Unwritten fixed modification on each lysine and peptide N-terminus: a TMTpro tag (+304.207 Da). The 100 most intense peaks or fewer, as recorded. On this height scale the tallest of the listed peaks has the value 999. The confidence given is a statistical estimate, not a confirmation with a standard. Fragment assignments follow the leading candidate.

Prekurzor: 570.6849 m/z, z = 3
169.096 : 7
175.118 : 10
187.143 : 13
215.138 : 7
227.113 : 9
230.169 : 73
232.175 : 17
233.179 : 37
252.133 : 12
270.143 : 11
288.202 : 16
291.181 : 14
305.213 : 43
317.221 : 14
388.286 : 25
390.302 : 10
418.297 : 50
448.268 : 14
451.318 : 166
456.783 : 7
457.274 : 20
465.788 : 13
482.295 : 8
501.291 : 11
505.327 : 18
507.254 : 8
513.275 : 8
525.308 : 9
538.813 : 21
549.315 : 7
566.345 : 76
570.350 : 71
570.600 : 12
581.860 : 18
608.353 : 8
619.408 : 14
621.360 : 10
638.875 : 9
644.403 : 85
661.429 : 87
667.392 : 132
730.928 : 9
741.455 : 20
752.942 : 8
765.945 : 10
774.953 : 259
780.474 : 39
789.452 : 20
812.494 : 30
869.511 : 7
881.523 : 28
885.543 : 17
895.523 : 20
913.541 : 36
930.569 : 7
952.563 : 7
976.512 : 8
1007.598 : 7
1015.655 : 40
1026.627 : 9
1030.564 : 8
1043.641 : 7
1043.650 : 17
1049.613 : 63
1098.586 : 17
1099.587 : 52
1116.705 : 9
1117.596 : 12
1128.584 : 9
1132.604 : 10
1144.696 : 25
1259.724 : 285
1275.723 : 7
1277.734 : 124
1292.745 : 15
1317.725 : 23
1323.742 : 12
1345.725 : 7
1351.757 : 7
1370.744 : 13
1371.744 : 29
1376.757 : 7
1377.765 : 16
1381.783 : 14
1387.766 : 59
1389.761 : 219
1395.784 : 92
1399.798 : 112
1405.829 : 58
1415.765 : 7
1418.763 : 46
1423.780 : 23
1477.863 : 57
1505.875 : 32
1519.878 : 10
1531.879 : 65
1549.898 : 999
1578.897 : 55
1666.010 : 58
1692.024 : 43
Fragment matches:
y1 +K: 451.32
y2 +D: 566.35
y3 +T: 667.39
y4 +I: 780.47
y5 +T: 881.52
y6 +A: 952.56
y7 +P: 1049.61
y7 2+: 525.31
y9 +SR: 1292.75
b1 +L: 418.30
b2 +S: 505.33
b3 +R: 661.43
b6 +PAT: 930.57
b6 2+: 465.79
b7 +I: 1043.65
b8 +T: 1144.70
b9 +D: 1259.72
y2-NH3: 549.32
y9-NH3: 1275.72
b3-NH3: 644.40
b4-NH3: 741.46
b5-NH3: 812.49
b6-NH3: 913.54
b6-H2O 2+: 456.78
b6-NH3 2+: 457.27
b7-NH3: 1026.63
b9-H2O 2+: 621.36
a1: 390.30
a7: 1015.66
a8: 1116.71
int PAT-H2O: 252.13
int PAT: 270.14
whole tag: 305.21
Ranked matches:
1. LSRPATITDK | very strong
PTMs: only the fixed ones; Molecular formula: C63[13C]14H134N16[15N]4O22; Calculated mass: 1709.0333 Da; Error: -0.2 ppm; Share of listed intensity explained: 31%; Cleavages seen: 9 of 9; Source protein: Plasminogen (Plg, P20918); Location: 673-682; Protein's organism: Mus musculus; Precursor neutral mass: 1709.033 Da

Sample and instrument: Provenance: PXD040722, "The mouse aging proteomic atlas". The sample originates from Mus musculus. Tissue pulverised in liquid nitrogen; whole-tissue lysate in Laemmli buffer or low-soluble fraction after SDS/water washes; S-Trap trypsin digestion, TMT16plex labelling, high-pH RP fractionation; nano-LC C18 on Orbitrap Fusion Lumos, positive DDA. The sample: strain: C57BL/6J; genotype: wild type; mixed in run: ages 6, 15, 24 and 30 months. The sample was digested using trypsin. Acquired on Orbitrap Fusion Lumos.